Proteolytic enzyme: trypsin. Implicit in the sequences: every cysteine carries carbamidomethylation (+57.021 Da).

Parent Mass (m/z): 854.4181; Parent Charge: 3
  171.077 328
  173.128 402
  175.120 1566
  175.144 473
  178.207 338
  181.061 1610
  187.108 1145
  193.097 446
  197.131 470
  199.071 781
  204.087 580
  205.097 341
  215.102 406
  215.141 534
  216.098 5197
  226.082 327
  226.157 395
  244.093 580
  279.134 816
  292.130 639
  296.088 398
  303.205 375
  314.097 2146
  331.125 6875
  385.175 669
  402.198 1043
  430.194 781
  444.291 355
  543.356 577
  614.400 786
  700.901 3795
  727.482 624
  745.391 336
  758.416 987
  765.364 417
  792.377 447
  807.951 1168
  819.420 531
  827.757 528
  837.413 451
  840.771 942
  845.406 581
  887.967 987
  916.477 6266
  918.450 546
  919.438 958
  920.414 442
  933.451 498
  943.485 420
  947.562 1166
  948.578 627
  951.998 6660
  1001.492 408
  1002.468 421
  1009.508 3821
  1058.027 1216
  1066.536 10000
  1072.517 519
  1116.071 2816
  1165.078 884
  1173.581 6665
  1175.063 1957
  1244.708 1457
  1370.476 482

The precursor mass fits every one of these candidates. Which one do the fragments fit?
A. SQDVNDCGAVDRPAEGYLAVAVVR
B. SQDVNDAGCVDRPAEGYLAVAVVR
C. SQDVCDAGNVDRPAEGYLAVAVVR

Answer: B, SQDVNDAGCVDRPAEGYLAVAVVR.

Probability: 0.99
Identified fragments:
175.120 → y1
187.108 → internal DV-28
199.071 → b2-17
215.102 → internal DV
216.098 → b2
244.093 → internal QD
314.097 → b3-17
331.125 → b3
402.198 → a4
430.194 → b4
444.291 → y4
543.356 → y5
614.400 → y6
700.901 → y13^2
727.482 → y7
758.416 → y14^2
807.951 → y15^2
887.967 → y16^2
916.477 → y17^2
943.485 → y18-17^2
947.562 → y9
951.998 → y18^2
1009.508 → y19^2
1058.027 → y20-17^2
1066.536 → y20^2
1116.071 → y21^2
1165.078 → y22-17^2
1173.581 → y22^2
1244.708 → y12